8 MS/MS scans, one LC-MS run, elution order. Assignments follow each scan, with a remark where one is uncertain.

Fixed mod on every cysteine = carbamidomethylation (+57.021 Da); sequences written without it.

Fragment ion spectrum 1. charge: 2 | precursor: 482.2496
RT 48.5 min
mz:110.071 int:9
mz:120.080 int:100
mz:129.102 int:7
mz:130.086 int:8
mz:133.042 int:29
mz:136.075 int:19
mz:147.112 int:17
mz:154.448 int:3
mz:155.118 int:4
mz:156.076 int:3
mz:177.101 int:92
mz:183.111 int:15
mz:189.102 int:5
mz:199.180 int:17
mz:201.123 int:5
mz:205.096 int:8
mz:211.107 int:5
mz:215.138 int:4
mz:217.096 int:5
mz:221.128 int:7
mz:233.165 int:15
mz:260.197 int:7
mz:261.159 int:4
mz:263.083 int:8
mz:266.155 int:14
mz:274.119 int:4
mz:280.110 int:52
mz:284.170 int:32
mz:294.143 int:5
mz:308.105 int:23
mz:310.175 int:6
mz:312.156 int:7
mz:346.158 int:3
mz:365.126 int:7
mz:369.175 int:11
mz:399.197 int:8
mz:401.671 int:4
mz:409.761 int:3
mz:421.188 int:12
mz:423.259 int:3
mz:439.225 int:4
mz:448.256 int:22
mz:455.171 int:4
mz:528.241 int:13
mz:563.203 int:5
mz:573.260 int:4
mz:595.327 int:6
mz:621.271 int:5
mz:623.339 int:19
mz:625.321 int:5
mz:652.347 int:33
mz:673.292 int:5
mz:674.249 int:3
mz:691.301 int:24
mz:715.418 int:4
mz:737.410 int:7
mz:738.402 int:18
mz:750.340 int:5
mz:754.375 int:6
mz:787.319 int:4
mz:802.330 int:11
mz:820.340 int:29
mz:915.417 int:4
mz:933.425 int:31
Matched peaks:
* 147.112 = y1+ +K
* 260.197 = y2+ +L
* 448.256 = y4+ +GM
* 595.327 = y5+ +F
* 652.347 = y6+ +G
* 312.156 = b3+ +(-18.01)-ETV
* 369.175 = b4+ +G
* 573.260 = b6+ +FG
* 129.102 = y1-H2O+
* 130.086 = y1-NH3+
* 294.143 = b3-H2O+
* 120.080 = F immonium
Proposed peptide: (-18.01)-ETVGFGMLK - leaning, 70% / anything else - doubtful, 30%

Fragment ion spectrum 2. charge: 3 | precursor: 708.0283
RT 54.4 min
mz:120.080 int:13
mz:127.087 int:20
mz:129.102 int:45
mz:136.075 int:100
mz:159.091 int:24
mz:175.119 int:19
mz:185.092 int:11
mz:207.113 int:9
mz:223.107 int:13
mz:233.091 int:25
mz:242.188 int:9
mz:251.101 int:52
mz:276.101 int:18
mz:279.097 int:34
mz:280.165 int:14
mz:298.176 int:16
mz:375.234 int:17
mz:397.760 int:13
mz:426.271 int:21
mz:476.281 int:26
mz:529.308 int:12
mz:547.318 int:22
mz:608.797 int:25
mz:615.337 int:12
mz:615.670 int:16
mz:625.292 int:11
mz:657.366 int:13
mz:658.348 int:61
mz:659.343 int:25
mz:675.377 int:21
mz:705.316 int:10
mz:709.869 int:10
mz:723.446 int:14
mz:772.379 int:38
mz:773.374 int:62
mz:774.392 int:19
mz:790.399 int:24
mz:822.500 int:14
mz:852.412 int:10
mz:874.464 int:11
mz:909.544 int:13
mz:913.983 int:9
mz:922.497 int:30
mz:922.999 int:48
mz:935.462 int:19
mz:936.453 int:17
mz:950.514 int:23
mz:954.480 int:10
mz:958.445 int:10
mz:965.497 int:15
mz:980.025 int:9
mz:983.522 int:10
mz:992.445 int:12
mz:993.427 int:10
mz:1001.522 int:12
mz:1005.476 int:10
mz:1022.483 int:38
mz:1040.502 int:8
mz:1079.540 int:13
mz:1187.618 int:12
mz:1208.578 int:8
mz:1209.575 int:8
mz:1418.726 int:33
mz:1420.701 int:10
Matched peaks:
* 175.119 = y1+ +R
* 375.234 = y3+ +SL
* 476.281 = y4+ +T
* 547.318 = y5+ +A
* 675.377 = y6+ +Q
* 935.462 = y8+ +YD(-18.01)
* 1022.483 = y9+ +S
* 1208.578 = y11+ +SV
* 1418.726 = y13+ +PL
* 709.869 = y13++
* 922.497 = y17++
* 615.337 = y17+++
* 980.025 = y18++ +D
* 279.097 = b2+ +YD
* 1001.522 = b9+
* 1187.618 = b11+ +VS
* 529.308 = y5-H2O+
* 657.366 = y6-H2O+
* 658.348 = y6-NH3+
* 1005.476 = y9-NH3+
* 913.983 = y17-NH3++
* 983.522 = b9-H2O+
* 251.101 = a2+
* 185.092 = internal-PS
* 242.188 = internal-LK
* 280.165 = internal-PSL-H2O
* 298.176 = internal-PSL
* 426.271 = internal-PSLK
* 136.075 = Y immonium
* 615.670 = y17+++ iso1
* 922.999 = y17++ iso1
* 1209.575 = y11+ iso1
Proposed peptide: YDPSLKPLSVSYD(-18.01)QATSLR - doubtful, 35% / YDPSLKPLSVS(-18.01)YDQATSLR - doubtful, 20% / anything else - tentative, 45%

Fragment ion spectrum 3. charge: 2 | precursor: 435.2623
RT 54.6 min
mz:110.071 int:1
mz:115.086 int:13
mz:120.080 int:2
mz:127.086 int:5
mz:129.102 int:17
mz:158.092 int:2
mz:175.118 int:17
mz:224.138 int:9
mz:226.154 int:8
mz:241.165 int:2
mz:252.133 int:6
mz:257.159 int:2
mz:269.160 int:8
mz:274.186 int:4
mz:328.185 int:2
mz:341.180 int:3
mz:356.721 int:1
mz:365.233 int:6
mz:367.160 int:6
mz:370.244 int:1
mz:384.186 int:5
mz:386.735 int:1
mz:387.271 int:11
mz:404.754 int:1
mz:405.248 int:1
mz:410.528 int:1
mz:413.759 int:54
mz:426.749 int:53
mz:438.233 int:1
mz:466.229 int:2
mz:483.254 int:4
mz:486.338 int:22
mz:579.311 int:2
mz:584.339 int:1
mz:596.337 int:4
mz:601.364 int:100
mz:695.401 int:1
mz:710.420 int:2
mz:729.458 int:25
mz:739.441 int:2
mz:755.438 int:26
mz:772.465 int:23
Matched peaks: nothing assigned
Proposed peptide: none found

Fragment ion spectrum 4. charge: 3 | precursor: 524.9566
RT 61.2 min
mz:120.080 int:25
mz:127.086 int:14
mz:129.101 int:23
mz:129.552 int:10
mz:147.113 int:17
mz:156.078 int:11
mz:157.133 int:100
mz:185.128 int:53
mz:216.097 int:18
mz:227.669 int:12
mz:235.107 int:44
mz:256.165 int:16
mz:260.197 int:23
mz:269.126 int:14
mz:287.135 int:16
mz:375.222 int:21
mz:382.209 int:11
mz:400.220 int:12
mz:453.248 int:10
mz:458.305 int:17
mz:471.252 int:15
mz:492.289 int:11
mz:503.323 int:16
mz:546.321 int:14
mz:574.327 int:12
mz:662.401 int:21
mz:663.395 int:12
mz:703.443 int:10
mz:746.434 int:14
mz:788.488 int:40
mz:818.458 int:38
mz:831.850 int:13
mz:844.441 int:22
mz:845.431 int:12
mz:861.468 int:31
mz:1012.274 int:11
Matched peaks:
* 147.113 = y1+ +K
* 260.197 = y2+ +L
* 375.222 = y3+ +D
* 546.321 = y4+ +K(+43.01)
* 746.434 = y6+ +SL
* 861.468 = y7+ +D
* 185.128 = b2+ +AL
* 256.165 = b3+ +A
* 471.252 = b5+ +SQ
* 129.101 = y1-H2O+
* 844.441 = y7-NH3+
* 453.248 = b5-H2O+
* 157.133 = a2+
* 216.097 = internal-SQ
* 287.135 = internal-K(+43.01)D
* 400.220 = internal-LK(+43.01)D
Proposed peptide: ALASQLQDSLK(+43.01)DLK - fairly confident, 90%
Calculated mass: 1571.8519 Da
Backbone bonds with an ion: 9 of 13
Protein match: Vinculin (VCL, P18206)

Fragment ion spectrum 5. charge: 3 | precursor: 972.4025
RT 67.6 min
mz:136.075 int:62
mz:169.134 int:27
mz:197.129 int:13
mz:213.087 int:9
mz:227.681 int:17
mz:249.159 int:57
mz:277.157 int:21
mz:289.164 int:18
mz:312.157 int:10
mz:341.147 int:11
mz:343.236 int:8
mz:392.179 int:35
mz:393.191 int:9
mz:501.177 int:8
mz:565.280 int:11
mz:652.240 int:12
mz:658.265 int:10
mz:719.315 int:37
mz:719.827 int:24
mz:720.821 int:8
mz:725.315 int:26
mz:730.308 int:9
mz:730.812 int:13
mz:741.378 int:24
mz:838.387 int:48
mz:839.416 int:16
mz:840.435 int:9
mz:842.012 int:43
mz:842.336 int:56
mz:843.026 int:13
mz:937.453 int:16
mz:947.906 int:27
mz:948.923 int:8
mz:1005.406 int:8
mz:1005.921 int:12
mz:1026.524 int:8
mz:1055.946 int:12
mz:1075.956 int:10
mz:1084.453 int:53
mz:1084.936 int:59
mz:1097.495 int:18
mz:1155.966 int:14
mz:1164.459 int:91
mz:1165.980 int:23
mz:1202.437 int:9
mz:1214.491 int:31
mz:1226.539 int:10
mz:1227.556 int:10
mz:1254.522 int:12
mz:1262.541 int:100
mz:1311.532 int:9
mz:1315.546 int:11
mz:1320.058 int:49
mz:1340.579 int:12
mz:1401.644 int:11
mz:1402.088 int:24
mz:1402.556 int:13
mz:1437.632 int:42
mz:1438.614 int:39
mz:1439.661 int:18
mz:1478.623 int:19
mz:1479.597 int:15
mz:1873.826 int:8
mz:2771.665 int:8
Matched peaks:
* 289.164 = y2+ +NR
* 565.280 = y4+ +FE
* 725.315 = y5+ +C
* 838.387 = y6+ +L
* 937.453 = y7+ +V
* 1097.495 = y8+ +C
* 1226.539 = y9+ +E
* 1340.579 = y10+ +N
* 1437.632 = y11+ +P
* 719.315 = y11++
* 1005.406 = y16++
* 1055.946 = y17++ +T
* 1084.453 = y18++ +G
* 1164.459 = y19++ +C
* 1262.541 = y21++ +PV
* 1320.058 = y22++ +D
* 277.157 = b2+ +IY
* 392.179 = b3+ +D
* 1214.491 = b11+
* 1315.546 = b12+ +T
* 1478.623 = b13+ +Y
* 1075.956 = y18-NH3++
* 1155.966 = y19-NH3++
* 1311.532 = y22-NH3++
* 249.159 = a2+
* 169.134 = internal-PV-CO
* 197.129 = internal-PV
* 213.087 = internal-DP
* 312.157 = internal-DPV
* 341.147 = internal-PNE
* 501.177 = internal-PNEC
* 652.240 = internal-PVCGTD(+21.98)
* 136.075 = Y immonium
Proposed peptide: IYDPVCGTDGNTYPNECVLCFENR and a sodium ion in place of a proton (+21.982 Da), position not fixed by the fragments - fairly confident, 90%
Protein match: Serine protease inhibitor Kazal-type 1 (SPINK1, P00995)

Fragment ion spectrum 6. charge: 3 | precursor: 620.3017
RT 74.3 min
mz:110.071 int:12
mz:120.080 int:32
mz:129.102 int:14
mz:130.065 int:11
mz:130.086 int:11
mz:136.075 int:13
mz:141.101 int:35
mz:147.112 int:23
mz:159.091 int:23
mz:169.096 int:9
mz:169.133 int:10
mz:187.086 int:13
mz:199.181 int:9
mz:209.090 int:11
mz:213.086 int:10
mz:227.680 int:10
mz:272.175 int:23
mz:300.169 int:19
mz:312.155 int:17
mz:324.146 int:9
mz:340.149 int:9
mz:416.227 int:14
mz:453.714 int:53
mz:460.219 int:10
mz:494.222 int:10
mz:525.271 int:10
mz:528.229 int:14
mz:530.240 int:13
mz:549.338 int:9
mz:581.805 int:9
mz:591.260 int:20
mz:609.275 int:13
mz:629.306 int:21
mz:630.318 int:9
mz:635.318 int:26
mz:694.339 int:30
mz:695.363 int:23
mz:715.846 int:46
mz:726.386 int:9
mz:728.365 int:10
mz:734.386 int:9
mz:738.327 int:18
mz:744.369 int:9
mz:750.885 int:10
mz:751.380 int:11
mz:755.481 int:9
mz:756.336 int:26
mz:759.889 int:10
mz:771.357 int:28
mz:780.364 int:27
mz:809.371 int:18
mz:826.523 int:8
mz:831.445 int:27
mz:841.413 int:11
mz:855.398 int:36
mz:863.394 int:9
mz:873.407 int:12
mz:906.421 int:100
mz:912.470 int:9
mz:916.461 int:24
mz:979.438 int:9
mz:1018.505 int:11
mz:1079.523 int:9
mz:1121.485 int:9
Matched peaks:
* 147.112 = y1+ +K
* 744.369 = y6+
* 841.413 = y7+ +P
* 1121.485 = y9+ +E(+21.98)E
* 715.846 = y12++ +PLV
* 780.364 = y13++ +E
* 873.407 = y14++ +W
* 300.169 = b2+ +LW
* 129.102 = y1-H2O+
* 130.086 = y1-NH3+
* 629.306 = y5-H2O+
* 771.357 = y13-H2O++
* 272.175 = a2+
* 159.091 = W immonium
Proposed peptide: LWEPLVEEPPADQWK with a sodium ion in place of a proton (+21.982 Da); the site is not settled - fairly confident, 90%
Protein match: NADH dehydrogenase [ubiquinone] 1 alpha subcomplex subunit 5 (NDUFA5, Q16718)

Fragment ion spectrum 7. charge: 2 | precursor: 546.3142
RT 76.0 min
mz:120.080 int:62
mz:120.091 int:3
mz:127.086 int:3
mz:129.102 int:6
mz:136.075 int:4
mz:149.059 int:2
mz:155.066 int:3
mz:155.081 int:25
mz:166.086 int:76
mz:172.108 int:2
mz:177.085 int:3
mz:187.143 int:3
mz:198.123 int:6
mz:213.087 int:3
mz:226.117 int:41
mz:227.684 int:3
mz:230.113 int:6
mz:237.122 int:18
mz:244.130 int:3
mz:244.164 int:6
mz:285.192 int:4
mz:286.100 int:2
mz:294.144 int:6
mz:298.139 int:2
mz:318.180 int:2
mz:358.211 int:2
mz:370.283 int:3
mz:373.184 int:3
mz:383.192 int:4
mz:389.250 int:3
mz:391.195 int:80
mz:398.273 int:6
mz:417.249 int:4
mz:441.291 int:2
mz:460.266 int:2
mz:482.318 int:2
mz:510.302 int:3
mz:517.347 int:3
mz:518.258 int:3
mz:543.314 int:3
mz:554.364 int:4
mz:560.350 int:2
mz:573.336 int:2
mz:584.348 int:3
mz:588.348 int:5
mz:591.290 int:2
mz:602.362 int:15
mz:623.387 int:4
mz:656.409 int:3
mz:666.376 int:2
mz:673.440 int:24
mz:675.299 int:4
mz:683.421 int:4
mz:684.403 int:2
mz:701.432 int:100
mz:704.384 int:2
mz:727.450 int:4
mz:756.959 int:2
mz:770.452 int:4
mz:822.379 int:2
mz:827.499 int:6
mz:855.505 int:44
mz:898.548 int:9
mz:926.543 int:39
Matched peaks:
* 166.086 = y1+ +F
* 237.122 = y2+ +A
* 294.144 = y3+ +G
* 391.195 = y4+ +P
* 285.192 = b3+ +KGV
* 398.273 = b4+ +L
* 602.362 = b6+ +FG
* 701.432 = b7+ +V
* 855.505 = b9+ +PG
* 926.543 = b10+ +A
* 373.184 = y4-H2O+
* 584.348 = b6-H2O+
* 683.421 = b7-H2O+
* 684.403 = b7-NH3+
* 370.283 = a4+
* 673.440 = a7+
* 898.548 = a10+
* 127.086 = internal-PG-CO
* 155.081 = internal-PG
* 226.117 = internal-PGA
* 318.180 = internal-LFG
* 417.249 = internal-GVLF
* 120.080 = F immonium
Proposed peptide: KGVLFGVPGAF - confident, 99%
Calculated mass: 1090.6175 Da
Backbone bonds with an ion: 7 of 10
Protein match: Peroxiredoxin-5, mitochondrial (PRDX5, P30044)
Peptide ends: one end was not made by the enzyme

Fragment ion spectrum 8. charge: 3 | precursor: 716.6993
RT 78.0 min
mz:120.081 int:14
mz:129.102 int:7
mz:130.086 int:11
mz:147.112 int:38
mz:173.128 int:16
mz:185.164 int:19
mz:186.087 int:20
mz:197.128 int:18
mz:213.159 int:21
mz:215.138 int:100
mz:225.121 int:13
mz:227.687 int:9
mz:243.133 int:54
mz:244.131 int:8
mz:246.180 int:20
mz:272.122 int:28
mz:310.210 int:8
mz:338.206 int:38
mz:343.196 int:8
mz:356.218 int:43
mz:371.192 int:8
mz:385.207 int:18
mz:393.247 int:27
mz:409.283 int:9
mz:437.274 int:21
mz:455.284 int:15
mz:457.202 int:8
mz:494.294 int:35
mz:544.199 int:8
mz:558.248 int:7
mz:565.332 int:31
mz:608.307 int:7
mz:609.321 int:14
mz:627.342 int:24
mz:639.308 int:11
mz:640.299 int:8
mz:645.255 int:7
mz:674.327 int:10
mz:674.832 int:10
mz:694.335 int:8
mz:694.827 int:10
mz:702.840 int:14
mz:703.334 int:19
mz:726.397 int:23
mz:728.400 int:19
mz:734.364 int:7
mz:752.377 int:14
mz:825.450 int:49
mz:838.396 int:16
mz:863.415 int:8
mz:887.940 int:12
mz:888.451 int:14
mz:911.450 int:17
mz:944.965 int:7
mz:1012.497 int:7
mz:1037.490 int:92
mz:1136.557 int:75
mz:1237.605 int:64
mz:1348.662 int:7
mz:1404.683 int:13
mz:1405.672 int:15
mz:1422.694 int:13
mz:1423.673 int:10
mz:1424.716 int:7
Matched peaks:
* 147.112 = y1+ +K
* 246.180 = y2+ +V
* 393.247 = y3+ +F
* 197.128 = y3++
* 494.294 = y4+ +T
* 565.332 = y5+ +A
* 728.400 = y6+ +Y
* 825.450 = y7+ +P
* 1037.490 = y9+ +D(-18.01)D
* 1136.557 = y10+ +V
* 1237.605 = y11+ +T
* 1422.694 = y13+ +GQ
* 243.133 = b2+ +EI
* 356.218 = b3+ +L
* 455.284 = b4+ +V
* 726.397 = b7+ +GDV
* 129.102 = y1-H2O+
* 130.086 = y1-NH3+
* 674.327 = y12-H2O++
* 1404.683 = y13-H2O+
* 702.840 = y13-H2O++
* 703.334 = y13-NH3++
* 752.377 = y14-H2O++
* 838.396 = y16-H2O++
* 887.940 = y17-H2O++
* 944.965 = y18-NH3++
* 225.121 = b2-H2O+
* 338.206 = b3-H2O+
* 437.274 = b4-H2O+
* 609.321 = b6-H2O+
* 215.138 = a2+
* 185.164 = internal-LV-CO
* 186.087 = internal-GQ
* 213.159 = internal-LV
* 272.122 = internal-VGD
* 371.192 = internal-VGDV
* 385.207 = internal-LVGD
* 120.081 = F immonium
* 674.832 = y12-H2O++ iso1
Proposed peptide: EILVGDVGQTVD(-18.01)DPYATFVK - tentative, 45% / EILVGDVGQTVDD(-18.01)PYATFVK - tentative, 45%
Protein match: Cofilin-1 (CFL1, P23528)

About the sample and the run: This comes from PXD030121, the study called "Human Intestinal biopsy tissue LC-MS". The sample originates from Homo sapiens. Sample details: material: colon biopsy tissue; clinical group: severe ulcerative colitis; treatment: none (no infliximab history). Peptides were generated by digestion with trypsin. How were the spectra acquired? On Orbitrap Exploris 480, using HCD.